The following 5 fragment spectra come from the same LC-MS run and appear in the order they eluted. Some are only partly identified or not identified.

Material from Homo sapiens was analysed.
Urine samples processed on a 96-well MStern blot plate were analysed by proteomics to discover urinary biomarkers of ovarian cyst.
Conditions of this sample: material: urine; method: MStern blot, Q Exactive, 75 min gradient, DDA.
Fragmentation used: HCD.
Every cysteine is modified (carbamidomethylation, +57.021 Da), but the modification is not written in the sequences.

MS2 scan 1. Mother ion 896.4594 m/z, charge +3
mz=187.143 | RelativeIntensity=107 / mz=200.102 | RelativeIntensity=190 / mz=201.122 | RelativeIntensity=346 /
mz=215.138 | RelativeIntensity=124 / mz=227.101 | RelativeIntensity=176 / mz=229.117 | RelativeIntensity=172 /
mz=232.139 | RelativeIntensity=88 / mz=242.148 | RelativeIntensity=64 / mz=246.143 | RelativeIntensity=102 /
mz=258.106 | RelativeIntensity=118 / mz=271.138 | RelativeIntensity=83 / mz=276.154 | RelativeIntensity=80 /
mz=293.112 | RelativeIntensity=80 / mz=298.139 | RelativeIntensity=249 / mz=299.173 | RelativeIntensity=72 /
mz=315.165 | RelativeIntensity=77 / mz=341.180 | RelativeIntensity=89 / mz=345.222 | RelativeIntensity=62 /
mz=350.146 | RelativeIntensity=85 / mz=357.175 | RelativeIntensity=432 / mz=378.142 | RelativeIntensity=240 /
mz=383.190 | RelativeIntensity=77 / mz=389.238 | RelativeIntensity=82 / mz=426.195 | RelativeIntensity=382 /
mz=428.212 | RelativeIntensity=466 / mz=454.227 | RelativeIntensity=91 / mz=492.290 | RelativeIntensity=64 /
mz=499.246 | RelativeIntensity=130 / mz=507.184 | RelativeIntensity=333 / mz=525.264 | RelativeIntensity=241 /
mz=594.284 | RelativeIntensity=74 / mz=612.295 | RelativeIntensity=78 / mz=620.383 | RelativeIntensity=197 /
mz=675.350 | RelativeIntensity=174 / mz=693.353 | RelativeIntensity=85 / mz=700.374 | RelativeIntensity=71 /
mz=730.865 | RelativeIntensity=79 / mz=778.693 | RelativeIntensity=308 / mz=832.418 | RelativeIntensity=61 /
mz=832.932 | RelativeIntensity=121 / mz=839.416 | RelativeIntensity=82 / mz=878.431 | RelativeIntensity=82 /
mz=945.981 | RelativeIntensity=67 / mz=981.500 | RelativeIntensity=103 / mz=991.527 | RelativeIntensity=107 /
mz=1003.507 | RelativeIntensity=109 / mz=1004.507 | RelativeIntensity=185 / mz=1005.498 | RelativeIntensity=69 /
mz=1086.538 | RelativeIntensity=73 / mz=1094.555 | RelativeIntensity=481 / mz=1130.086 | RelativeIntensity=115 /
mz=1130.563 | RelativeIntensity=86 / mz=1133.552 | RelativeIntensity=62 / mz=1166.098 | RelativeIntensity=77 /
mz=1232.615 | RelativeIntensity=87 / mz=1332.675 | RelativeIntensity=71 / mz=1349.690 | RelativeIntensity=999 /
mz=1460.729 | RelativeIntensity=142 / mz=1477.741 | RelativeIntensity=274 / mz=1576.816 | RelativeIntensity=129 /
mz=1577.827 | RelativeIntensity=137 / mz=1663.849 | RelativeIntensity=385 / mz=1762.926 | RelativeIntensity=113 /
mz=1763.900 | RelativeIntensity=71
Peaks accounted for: y2 +GR (232.139); y3 +L (345.222); y4 +F (492.290); y5 +K (620.383); y8 +QQD (991.527); y11 +PNF (1349.690); y11++ (675.350); y12 +Q (1477.741); y13 +V (1576.816); y14 +S (1663.849); y14++ (832.418); y15 +V (1762.926); y16++ +Q (945.981); y17++ +A (981.500); y19++ +PE (1094.555); b2 +DL (229.117); b3 +Q (357.175); b4 +A (428.212); b5 +A (499.246); y11-NH3 (1332.675); y12-NH3 (1460.729); y12-NH3++ (730.865); b10-H2O (1005.498); a2 (201.122); internal-QA (200.102); internal-PE (227.101); internal-LQ (242.148); internal-QAA (271.138); internal-APE (298.139); internal-QVS (315.165); internal-PEAQ (426.195); internal-PEAQV (525.264); internal-PEAQVS (612.295); y13 isotope (1577.827)
Proposed sequence: DLQAAPEAQVSVQPNFQQDKFLGR picked at isotope +1 (90%)

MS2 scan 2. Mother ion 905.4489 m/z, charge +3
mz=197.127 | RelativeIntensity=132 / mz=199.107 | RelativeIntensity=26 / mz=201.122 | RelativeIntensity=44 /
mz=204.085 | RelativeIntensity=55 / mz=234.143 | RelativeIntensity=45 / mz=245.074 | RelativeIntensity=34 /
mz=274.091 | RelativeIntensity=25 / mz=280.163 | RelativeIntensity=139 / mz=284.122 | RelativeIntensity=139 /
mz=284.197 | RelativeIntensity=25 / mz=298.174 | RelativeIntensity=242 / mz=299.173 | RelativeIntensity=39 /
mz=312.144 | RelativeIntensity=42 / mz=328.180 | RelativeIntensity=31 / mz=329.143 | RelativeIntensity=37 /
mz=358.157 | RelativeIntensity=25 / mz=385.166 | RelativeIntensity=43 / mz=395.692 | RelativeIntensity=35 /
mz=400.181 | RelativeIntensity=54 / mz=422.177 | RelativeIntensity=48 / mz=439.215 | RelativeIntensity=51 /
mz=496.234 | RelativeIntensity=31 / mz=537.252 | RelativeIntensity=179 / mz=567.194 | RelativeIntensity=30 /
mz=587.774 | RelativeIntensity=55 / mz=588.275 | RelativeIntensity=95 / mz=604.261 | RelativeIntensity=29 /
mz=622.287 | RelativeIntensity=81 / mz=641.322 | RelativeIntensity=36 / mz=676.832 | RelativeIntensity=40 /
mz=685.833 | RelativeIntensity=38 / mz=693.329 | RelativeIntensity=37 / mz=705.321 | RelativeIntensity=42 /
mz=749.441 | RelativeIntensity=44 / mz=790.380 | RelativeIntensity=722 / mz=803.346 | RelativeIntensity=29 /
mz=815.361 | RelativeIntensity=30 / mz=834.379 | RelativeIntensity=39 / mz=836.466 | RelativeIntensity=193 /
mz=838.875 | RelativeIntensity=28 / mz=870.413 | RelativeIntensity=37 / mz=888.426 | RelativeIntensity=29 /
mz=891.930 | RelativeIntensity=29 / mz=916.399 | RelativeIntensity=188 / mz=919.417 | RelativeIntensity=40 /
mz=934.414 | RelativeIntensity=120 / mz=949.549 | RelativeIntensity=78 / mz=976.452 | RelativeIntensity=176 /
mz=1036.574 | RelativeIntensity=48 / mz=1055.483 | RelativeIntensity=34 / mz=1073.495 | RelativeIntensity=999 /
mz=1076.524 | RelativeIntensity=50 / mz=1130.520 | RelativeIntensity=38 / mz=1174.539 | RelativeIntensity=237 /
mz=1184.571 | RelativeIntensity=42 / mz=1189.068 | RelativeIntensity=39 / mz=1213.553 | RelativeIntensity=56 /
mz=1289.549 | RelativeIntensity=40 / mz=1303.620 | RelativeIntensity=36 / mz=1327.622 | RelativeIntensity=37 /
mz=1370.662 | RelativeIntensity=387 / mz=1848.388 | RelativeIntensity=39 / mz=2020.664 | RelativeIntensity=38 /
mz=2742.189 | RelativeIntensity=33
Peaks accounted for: y3 +SCR (422.177); y5 +SI (622.287); y6 +A (693.329); y7 +P (790.380); y7++ (395.692); y8 +E (919.417); y9 +G (976.452); y10 +P (1073.495); y10++ (537.252); y11 +T (1174.539); y11++ (587.774); y13 +PV (1370.662); y13++ (685.833); b2 +ED (245.074); b3 +I (358.157); b5 +VM(+15.99) (604.261); b8 +TQT (934.414); y10-H2O (1055.483); y13-H2O++ (676.832); b4-H2O (439.215); b7-H2O (815.361); b8-CH4SO (870.413); b8-H2O (916.399); b12-NH3 (1327.622); internal-PV (197.127); internal-TP (199.107); internal-LS (201.122); internal-PLS-H2O (280.163); internal-PGE (284.122); internal-PLS (298.174); internal-TPGE (385.166)
Proposed sequence: EDIVM(+15.99)TQTPLSLPVTPGEPASISCR (99%)

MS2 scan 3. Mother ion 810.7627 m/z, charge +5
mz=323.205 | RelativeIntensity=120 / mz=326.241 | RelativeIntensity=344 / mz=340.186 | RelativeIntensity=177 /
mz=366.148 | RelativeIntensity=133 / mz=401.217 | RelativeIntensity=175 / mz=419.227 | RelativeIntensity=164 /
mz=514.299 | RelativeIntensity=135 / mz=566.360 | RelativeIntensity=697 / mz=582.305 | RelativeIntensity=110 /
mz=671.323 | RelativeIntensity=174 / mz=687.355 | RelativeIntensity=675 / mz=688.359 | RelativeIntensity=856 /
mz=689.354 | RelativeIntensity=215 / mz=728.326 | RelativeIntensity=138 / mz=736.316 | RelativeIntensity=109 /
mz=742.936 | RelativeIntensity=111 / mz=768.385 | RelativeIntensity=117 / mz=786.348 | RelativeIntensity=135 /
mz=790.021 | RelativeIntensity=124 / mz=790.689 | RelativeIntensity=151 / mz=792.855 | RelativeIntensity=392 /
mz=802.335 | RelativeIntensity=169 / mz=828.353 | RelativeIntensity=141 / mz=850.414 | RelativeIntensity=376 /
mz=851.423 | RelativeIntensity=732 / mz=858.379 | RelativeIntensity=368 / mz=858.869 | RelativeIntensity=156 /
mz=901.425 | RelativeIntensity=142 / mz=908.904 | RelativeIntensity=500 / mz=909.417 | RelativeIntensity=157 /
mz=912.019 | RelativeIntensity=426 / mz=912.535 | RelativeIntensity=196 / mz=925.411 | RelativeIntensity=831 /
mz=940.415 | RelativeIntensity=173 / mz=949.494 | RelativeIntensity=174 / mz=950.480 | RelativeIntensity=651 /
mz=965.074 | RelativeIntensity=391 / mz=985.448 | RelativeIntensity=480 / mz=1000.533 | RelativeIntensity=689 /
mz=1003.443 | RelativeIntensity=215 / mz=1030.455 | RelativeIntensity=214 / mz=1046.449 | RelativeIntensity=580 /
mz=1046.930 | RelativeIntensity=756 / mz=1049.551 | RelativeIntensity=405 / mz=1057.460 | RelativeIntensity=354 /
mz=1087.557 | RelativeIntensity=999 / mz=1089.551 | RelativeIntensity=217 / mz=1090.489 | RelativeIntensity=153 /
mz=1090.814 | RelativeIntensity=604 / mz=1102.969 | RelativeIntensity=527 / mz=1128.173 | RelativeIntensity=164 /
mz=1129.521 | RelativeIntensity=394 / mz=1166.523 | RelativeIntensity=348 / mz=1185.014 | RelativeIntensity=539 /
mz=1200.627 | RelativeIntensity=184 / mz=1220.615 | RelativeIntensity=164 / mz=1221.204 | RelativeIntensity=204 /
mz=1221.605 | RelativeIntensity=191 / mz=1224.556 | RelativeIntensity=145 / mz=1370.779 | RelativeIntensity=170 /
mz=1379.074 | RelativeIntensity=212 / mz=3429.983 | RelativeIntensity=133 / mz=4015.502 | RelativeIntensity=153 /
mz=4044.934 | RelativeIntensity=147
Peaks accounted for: y7 (828.353); y8 +P (925.411); y11++ +KCK (671.323); y13++ +NE (792.855); y14++ +M (858.379); y15++ +T (908.904); y17++ +CD (1046.449); y18++ +L (1102.969); y19+++ +Y (790.021); y23+++ (965.074)
Proposed sequence: FAGNYDLVYLHCEVYLCDTMNEKCKPTCSGTRF picked at isotope +1 (90%)

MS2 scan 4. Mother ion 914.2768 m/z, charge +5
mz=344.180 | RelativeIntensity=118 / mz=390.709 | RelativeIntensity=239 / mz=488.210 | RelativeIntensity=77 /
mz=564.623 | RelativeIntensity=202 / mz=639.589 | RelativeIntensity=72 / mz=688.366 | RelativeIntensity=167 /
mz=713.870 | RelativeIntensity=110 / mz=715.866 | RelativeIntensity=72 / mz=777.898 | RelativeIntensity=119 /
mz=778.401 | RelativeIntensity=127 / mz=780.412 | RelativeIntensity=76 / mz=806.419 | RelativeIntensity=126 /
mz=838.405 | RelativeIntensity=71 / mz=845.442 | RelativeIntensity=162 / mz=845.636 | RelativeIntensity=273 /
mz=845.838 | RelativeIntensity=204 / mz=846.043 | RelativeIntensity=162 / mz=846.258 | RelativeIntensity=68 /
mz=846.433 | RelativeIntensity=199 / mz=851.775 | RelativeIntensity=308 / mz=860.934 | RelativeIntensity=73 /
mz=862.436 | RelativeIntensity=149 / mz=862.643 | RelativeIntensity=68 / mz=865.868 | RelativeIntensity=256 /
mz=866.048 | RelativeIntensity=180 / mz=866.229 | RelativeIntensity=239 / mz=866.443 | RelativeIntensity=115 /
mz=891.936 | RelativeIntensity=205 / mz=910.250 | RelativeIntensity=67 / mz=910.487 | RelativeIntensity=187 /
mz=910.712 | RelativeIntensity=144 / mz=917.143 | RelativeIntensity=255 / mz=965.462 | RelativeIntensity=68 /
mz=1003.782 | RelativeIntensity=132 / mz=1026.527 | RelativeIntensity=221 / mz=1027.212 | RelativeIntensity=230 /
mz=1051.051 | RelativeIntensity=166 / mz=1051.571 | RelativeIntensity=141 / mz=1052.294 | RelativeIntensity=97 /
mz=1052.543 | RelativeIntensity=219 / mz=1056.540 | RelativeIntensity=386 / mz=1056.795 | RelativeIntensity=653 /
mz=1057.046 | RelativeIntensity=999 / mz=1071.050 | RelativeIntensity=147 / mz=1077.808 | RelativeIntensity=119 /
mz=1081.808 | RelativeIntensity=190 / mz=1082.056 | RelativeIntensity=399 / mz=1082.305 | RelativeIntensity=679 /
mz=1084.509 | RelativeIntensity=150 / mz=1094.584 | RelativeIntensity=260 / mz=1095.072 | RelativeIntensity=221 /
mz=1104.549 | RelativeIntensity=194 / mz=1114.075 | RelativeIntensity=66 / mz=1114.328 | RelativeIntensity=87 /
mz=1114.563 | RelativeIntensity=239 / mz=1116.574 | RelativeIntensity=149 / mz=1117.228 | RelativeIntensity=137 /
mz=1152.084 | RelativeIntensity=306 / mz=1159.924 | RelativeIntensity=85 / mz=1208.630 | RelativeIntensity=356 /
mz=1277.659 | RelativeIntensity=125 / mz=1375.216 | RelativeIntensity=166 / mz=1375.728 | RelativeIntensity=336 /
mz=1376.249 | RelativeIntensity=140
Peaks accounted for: y6 (780.412); y6++ (390.709); y12++ (713.870); y13++ +Q (777.898); y14++ +H (846.433); y14+++ (564.623); y15++ +K (910.487); y18++ +PAI (1051.051); y19++ +S (1094.584); y20++ +D (1152.084); y21++ +L (1208.630); y22+++ +H (851.775); y24++ +PV (1375.216); y24+++ (917.143); y27+++ +AQE (1026.527); y30+++ +NGV (1116.574); b3 +LET (344.180); internal-PDFQ (488.210); y13++ isotope (778.401); y24++ isotope (1375.728)
Proposed sequence: LETPDFQLFKNGVAQEPVHLDSPAIKHQFLLTGDTQGRYR picked at isotope +1 (80%); or LETPDFQLFKN(+0.98)GVAQEPVHLDSPAIKHQFLLTGDTQGRYR (10%)

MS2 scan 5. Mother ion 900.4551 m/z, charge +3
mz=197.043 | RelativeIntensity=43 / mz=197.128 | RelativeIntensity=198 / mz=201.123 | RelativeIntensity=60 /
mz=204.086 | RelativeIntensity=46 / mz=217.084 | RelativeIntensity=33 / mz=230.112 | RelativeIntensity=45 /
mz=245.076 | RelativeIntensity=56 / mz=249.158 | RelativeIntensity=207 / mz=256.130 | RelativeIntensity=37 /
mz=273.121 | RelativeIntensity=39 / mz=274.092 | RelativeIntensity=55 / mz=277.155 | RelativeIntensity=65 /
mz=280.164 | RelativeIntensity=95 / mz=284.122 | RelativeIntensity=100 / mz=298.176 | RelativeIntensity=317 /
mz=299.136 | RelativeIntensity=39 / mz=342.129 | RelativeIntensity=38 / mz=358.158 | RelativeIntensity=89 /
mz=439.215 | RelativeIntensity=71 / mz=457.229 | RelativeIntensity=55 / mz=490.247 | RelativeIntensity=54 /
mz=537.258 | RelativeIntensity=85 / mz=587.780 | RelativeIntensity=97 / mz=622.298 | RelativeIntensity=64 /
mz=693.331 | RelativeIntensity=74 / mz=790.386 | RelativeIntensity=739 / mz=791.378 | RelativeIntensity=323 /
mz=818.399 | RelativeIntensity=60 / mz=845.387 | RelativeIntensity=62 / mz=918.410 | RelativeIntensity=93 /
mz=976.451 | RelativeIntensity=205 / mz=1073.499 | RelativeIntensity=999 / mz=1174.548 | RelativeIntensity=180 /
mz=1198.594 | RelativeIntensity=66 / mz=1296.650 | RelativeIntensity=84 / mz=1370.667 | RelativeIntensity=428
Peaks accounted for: y5 (622.298); y6 +A (693.331); y7 +P (790.386); y9 +GE (976.451); y10 +P (1073.499); y10++ (537.258); y11 +T (1174.548); y11++ (587.780); y13 +PV (1370.667); b2 +ED (245.076); b3 +I (358.158); b4 +V (457.229); b8 (918.410); b4-H2O (439.215); a2 (217.084); internal-PV (197.128); internal-LS (201.123); internal-TQ (230.112); internal-TPG (256.130); internal-PLS-H2O (280.164); internal-PGE (284.122); internal-PLS (298.176)
Proposed sequence: EDIVMTQTPLSLPVTPGEPASISCR picked at isotope +1 (90%)